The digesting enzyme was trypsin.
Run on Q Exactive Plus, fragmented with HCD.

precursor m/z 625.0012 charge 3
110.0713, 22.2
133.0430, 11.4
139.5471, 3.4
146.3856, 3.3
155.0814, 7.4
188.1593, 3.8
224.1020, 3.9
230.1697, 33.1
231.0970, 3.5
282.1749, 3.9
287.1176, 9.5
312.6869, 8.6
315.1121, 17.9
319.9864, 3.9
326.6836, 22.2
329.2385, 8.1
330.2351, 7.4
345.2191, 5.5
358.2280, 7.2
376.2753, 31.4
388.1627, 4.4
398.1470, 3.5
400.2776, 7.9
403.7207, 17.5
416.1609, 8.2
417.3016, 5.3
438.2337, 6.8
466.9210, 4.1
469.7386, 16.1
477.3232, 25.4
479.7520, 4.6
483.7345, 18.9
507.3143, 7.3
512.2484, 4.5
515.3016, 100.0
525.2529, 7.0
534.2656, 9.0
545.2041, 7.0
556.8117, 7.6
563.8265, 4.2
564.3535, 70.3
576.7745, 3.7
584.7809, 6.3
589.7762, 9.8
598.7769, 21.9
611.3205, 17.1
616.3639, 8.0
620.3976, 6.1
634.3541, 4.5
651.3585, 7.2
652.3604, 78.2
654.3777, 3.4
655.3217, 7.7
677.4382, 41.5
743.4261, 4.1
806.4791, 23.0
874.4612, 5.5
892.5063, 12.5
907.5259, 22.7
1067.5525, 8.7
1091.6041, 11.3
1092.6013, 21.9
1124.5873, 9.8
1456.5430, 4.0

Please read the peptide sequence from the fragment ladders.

From precursor m/z 625.0012 and charge 3+, the neutral mass comes to 1871.982 Da.

y ladder (C-terminus first), start = water + proton (19.018):
y1 376.2753: +357.2575 = K(+229.16)
y2 477.3232: +101.0479 = T
y3 564.3535: +87.0303 = S
y4 677.4382: +113.0847 = L/I
y5 806.4791: +129.0409 = E
y6 907.5259: +101.0468 = T
y7 1067.5525: +160.0266 = C(+57.02)
y8 1124.5873: +57.0348 = G
The whole peptide (MH+) lies 748.40 above the last y ion, matching residues not identified by this step

b series, N-terminal residue first, counted from a proton (1.007):
b1 329.2385: +328.2312 = V with the terminal +229.16
b2 400.2776: +71.0391 = A
b3 515.3016: +115.0240 = D
b4 652.3604: +137.0588 = H

Across the two ladders, b 652.3604 to the complement of y 1124.5873: 97.05 = P

matched_peptide = [+229.1629]-VADHPGC[+57.0215]TELSTK[+229.1629]; calculated_mass = 1871.982 Da. The steps do not tell L from I, so the letters chosen there are not shown by the ladders.

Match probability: 0.99
Fragment assignments: imm(H) 110.0713, imm(C(cam)) 133.0430, int PG 155.0814, whole tag 230.1697, int TE 231.0970, int PGC[+57.0215] 315.1121, b4++ 326.6836, b1 329.2385, y1 376.2753, b2 400.2776, b6++ 403.7207, int PGC[+57.0215]T 416.1609, y2 477.3232, b7++ 483.7345, b3 515.3016, b8-H2O++ 525.2529, b8++ 534.2656, int PGC[+57.0215]TE 545.2041, y3 564.3535, b9-H2O++ 589.7762, b9++ 598.7769, y9++ 611.3205, b4-H2O 634.3541, b4 652.3604, b10++ 655.3217, y4 677.4382, y5 806.4791, y6 907.5259, y7 1067.5525, y8 1124.5873